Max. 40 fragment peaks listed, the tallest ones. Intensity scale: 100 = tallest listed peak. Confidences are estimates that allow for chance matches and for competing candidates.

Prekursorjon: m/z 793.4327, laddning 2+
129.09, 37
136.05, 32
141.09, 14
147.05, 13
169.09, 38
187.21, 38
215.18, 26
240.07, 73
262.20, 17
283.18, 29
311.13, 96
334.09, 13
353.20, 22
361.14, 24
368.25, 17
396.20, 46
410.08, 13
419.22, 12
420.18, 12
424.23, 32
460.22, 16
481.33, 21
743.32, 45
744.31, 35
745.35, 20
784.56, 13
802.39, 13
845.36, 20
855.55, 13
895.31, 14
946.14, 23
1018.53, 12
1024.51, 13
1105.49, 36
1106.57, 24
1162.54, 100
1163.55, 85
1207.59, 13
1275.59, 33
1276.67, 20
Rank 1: APAAIGPYSQAVVVDK
Conf.: near certain, 99%
Monoisotopic mass: 1584.8512 Da
Precursor mass error: -0.2 ppm
Backbone bonds with an ion: 10 of 15
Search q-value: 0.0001
Fragment ions: y1-18 129.09, imm Y 136.05, a2 141.09, y1 147.05, b2 169.09, b3 240.07, y2 262.20, a4 283.18, b4 311.13, y3 361.14, a5 396.20, b5 424.23, y4 460.22, b6 481.33, parent-18^2+ 784.56, y8 845.36, y10 1105.49, y10 13C 1106.57, y11 1162.54, y11 13C 1163.55, b13-18 1207.59, y12 1275.59, y12 13C 1276.67

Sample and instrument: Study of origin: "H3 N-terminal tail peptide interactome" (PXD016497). Organism: Xenopus laevis. The sample: material: egg extract; extract: biotinylated H3.3 N-terminal tail peptide pull-down, streptavidin beads. The protease used was trypsin. Data were collected with HCD fragmentation on Orbitrap Fusion. Fragment tolerance: 0.5 m/z.